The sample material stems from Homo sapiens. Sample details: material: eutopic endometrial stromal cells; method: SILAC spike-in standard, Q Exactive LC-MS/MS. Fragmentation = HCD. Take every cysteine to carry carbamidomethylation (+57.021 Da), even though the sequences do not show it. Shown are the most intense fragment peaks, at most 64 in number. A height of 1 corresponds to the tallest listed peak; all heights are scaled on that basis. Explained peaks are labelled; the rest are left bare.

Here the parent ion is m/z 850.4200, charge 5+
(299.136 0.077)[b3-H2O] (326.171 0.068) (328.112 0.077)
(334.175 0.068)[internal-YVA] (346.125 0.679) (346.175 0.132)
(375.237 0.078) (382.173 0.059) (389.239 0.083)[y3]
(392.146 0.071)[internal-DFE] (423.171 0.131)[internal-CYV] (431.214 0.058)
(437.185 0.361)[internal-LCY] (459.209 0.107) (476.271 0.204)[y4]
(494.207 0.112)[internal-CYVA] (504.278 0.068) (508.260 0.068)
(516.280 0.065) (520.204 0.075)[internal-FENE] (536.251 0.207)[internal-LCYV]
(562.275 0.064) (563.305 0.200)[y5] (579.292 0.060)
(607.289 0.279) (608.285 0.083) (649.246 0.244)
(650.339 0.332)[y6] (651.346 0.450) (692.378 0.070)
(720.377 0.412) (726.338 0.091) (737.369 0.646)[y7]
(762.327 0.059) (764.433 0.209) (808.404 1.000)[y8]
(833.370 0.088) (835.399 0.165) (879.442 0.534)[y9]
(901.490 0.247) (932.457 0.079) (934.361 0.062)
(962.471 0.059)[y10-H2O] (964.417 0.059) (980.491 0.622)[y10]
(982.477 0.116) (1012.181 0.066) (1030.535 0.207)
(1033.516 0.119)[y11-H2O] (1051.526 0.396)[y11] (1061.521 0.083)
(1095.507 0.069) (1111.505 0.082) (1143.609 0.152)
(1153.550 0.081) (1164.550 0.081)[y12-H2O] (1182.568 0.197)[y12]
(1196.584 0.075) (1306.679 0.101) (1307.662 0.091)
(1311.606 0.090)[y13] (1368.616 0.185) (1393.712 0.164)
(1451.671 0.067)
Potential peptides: {"[Carbamyl]-TTAEREIVRDIKEKLCYVALDFENEMATAASSSSLEK": 0.85, "another sequence or form": 0.15}
Modifications: carbamylation on the N-terminus
Molecular formula: C180H295N49O65S2
Explained intensity: 50%
Measured neutral mass: 4247.064 Da